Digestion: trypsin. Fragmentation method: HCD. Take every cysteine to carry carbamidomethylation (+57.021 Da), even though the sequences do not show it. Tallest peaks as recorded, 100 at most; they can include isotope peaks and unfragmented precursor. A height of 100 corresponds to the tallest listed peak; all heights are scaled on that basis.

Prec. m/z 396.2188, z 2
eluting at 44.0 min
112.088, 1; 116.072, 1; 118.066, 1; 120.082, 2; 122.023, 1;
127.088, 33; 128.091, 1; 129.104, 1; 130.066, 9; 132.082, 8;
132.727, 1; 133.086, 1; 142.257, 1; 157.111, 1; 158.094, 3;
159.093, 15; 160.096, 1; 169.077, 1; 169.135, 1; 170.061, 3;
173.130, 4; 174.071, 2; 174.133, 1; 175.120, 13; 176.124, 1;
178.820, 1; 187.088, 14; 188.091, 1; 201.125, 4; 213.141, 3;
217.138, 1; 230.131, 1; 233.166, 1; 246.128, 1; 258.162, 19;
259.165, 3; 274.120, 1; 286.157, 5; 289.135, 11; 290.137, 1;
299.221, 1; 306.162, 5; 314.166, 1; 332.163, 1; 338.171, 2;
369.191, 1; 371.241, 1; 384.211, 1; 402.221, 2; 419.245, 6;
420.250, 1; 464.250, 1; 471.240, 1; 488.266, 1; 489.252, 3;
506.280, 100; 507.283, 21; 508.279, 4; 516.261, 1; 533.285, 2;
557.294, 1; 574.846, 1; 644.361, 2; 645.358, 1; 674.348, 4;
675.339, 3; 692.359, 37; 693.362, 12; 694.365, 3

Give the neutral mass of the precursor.
790.423 Da, which is the difference m/z − 1.00728 multiplied by 2.

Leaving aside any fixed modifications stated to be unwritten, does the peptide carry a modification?
The answer is no.

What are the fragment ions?
112.088 imm. R-NH3, 157.111 y1-H2O, 158.094 y1-NH3, 159.093 imm. W, 160.096 imm. W M+1, 173.130 int. SL-CO, 174.133 int. SL-CO M+1, 175.120 y1, 176.124 y1 M+1, 201.125 int. SL, 258.162 a2, 259.165 a2 M+1, 274.120 int. WS, 286.157 b2, 289.135 y2-NH3, 290.137 y2-NH3 M+1, 306.162 y2, 332.163 int. SLM, 338.171 y5-NH3++, 402.221 y3-NH3, 419.245 y3, 420.250 y3 M+1, 488.266 y4-H2O, 489.252 y4-NH3, 506.280 y4, 507.283 y4 M+1, 674.348 y5-H2O, 675.339 y5-NH3, 692.359 y5, 693.362 y5 M+1, 694.365 y5 M+2

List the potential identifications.
1. VWSLMR	0.99